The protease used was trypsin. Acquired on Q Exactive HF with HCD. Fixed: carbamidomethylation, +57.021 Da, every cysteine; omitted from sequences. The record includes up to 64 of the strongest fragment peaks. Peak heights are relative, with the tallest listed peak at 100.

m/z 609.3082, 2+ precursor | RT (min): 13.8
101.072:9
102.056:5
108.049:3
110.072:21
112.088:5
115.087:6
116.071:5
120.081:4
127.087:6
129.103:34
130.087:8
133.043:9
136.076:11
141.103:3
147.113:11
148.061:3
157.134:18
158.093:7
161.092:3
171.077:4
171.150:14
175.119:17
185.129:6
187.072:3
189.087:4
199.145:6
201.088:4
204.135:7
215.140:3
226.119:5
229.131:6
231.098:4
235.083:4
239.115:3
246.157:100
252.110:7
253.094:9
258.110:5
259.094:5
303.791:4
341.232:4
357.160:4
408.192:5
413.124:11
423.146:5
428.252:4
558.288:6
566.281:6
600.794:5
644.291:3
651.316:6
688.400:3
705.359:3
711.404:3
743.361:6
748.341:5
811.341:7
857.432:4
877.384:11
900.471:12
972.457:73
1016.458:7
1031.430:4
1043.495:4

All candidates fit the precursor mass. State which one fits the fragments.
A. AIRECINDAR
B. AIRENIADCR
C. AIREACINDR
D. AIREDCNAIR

Option A, AIRECINDAR. A count of matched b and y ions gives 9 for A, 6 for B, 6 for C and 6 for D.

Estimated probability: 99%
Peak assignments: 175.12 [y1+]; 246.16 [y2+]; 748.34 [y6+]; 877.38 [y7+]; 185.13 [b2+]; 341.23 [b3+]; 857.43 [b7+]; 972.46 [b8+]; 1043.50 [b9+]; 158.09 [y1-NH3+]; 229.13 [y2-NH3+]; 1016.46 [y8-NH3+]; 157.13 [a2+]; 600.79 [precursor-NH3++]; 187.07 [int(DA)]; 102.06 [E immonium]; 112.09 [R-NH3 immonium]; 133.04 [C(cam) immonium]